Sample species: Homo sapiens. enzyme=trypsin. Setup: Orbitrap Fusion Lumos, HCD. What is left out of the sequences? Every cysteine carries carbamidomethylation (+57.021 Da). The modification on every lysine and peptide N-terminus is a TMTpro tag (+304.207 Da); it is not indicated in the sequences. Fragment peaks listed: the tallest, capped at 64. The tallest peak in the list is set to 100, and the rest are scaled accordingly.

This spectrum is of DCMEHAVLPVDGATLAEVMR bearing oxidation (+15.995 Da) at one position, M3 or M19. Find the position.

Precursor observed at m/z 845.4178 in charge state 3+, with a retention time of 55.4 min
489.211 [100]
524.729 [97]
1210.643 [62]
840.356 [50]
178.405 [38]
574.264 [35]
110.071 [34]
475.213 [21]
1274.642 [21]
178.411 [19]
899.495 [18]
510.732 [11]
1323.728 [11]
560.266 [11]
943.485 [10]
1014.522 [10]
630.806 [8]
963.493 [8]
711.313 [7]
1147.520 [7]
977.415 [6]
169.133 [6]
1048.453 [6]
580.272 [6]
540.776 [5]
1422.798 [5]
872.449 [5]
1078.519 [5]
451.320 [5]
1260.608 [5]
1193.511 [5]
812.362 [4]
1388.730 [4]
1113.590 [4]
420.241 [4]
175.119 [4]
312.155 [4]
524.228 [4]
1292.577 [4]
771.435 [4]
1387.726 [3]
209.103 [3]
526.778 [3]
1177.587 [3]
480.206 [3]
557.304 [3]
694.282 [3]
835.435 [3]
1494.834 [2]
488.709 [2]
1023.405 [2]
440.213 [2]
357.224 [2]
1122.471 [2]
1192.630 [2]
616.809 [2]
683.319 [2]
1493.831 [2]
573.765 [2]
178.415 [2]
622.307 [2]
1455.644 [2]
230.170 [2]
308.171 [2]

Take b5^2 at 489.211, b6^2 at 524.729 and b4 at 840.356: this evidence fits M19 and not M3. The modified site is M19, giving DCMEHAVLPVDGATLAEVM[Oxidation]R.

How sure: very strong, 99%
Annotation: 175.119 [y1]; 835.435 [y7]; 963.493 [y9]; 1078.519 [y10]; 1177.587 [y11]; 1274.642 [y12]; 1387.726 [y13]; 420.241 [b1]; 580.272 [b2]; 711.313 [b3]; 840.356 [b4]; 977.415 [b5]; 489.211 [b5^2]; 1048.453 [b6]; 524.729 [b6^2]; 1147.520 [b7]; 574.264 [b7^2]; 1260.608 [b8]; 630.806 [b8^2]; 357.224 [y3-CH4SO]; 557.304 [y5-CH4SO]; 771.435 [y7-CH4SO]; 899.495 [y9-CH4SO]; 1014.522 [y10-CH4SO]; 1113.590 [y11-CH4SO]; 1210.643 [y12-CH4SO]; 1323.728 [y13-CH4SO]; 1422.798 [y14-CH4SO]; 1493.831 [y15-CH4SO]; 480.206 [b5-H2O^2]; 683.319 [a3]; 812.362 [a4]; 209.103 [int. HA]; 308.171 [int. HAV]; 312.155 [int. PVD]; 440.213 [int. PVDGA]; 110.071 [imm. H]; 1388.730 [y13 M+1]; 1494.834 [y15-CH4SO M+1]